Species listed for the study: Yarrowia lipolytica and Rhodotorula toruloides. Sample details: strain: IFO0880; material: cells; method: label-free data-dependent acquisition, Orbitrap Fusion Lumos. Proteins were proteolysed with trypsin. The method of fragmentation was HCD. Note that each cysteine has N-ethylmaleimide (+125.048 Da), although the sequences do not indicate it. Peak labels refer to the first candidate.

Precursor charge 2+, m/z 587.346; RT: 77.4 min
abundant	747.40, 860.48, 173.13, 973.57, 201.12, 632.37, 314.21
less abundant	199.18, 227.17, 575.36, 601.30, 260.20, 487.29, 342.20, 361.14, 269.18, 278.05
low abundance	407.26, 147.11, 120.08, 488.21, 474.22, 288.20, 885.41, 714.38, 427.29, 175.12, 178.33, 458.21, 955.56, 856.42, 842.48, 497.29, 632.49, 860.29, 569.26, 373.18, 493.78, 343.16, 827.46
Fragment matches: 747.40 = y7 | 860.48 = y8 | 173.13 = a2 | 973.57 = y9 | 201.12 = b2 | 632.37 = y6 | 314.21 = b3 | 199.18 = internal II-28 | 227.17 = internal II | 575.36 = y5 | 260.20 = y2 | 487.29 = y9^2+ | 342.20 = internal ILD | 407.26 = y3 | 147.11 = y1 | 120.08 = Imm-F | 427.29 = b4 | 955.56 = y9-18 | 842.48 = y8-18
Candidates: {"SIILDGPAFLK": "almost certain"}
Bond coverage: 8 of 10
Neutral mass: 1172.677 Da